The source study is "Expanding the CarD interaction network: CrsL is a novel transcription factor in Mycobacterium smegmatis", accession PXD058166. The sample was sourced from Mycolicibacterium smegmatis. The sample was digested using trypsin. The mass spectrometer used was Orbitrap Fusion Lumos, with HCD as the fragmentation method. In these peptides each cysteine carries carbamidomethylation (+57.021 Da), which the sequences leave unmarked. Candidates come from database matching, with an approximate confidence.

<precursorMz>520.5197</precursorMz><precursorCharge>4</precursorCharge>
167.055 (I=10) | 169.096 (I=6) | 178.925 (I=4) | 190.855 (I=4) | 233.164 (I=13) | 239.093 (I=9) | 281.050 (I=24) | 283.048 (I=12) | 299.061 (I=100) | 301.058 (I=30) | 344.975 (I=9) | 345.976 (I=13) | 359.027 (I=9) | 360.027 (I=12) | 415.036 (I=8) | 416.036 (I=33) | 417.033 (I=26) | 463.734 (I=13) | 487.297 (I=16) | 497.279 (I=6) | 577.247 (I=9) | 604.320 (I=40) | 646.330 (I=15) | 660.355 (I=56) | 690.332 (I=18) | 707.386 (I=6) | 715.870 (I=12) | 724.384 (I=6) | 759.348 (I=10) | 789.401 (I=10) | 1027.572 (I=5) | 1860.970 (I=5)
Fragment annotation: [(577.247, "y4"), (690.332, "y5"), (789.401, "y6"), (463.734, "y7++"), (604.320, "y10++"), (646.330, "b5"), (233.164, "a2")]
First choice: FLDRNPEPALHVLQNCR
Confidence in the match: very likely
Modifications: only the fixed ones; Formula: C90H143N29O26S; Monoisotopic mass: 2078.0480 Da; Intensity explained: 21%; From protein: Uncharacterized protein (MSMEI_2642, I7FC48); Position in protein: 129-145; Protein's organism: Mycolicibacterium smegmatis; Measured neutral mass: 2078.050 Da; Residues the ladder does not order: F1-N5, P6-E7, P8-L10, Q14-R17